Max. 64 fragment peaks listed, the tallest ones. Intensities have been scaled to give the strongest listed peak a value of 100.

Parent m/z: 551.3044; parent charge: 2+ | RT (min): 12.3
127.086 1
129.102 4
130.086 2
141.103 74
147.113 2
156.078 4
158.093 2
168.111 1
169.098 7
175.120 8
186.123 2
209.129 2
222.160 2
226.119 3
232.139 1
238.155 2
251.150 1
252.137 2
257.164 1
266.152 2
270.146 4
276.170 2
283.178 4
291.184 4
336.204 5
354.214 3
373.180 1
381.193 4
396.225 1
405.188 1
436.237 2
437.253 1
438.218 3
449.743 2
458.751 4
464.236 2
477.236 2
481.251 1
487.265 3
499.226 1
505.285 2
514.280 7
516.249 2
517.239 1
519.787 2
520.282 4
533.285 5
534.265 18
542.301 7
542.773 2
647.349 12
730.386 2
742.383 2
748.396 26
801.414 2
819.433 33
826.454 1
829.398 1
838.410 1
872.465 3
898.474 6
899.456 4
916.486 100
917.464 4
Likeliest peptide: K[Carbamidomethyl]PATLGSNTR
Estimated confidence: 0.70
Other candidates: [Carbamidomethyl]-KPATLGSNTR, probability 0.20
From protein: UDP-glucuronosyltransferase 2A3 (Ugt2a3, Q8BWQ1)
Residues: 343-352
Species: Mus musculus
Precursor neutral mass: 1100.594 Da
Ion assignments for the leading candidate: 141.103 (int PA-CO), 158.093 (y1-NH3), 169.098 (int PA), 175.120 (y1), 252.137 (int PAT-H2O), 266.152 (b2-NH3), 270.146 (int PAT), 276.170 (y2), 283.178 (b2), 336.204 (b3-H2O), 354.214 (b3), 373.180 (y3-NH3), 437.253 (b4-H2O), 449.743 (y9-H2O 2+), 458.751 (y9 2+), 477.236 (y4), 516.249 (y5-H2O), 517.239 (y5-NH3), 534.265 (y5), 542.301 (precursor-H2O 2+), 647.349 (y6), 730.386 (y7-H2O), 748.396 (y7), 801.414 (y8-H2O), 819.433 (y8), 826.454 (b8), 898.474 (y9-H2O), 899.456 (y9-NH3), 916.486 (y9)

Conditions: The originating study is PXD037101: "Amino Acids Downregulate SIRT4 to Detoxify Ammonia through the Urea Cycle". The material is from Mus musculus. Conditions of this sample: material: liver; extract: carbamyl-lysine peptide immunoenrichment. The protein sample was treated with trypsin for digestion. MS/MS on Orbitrap Fusion Lumos, fragmentation by HCD.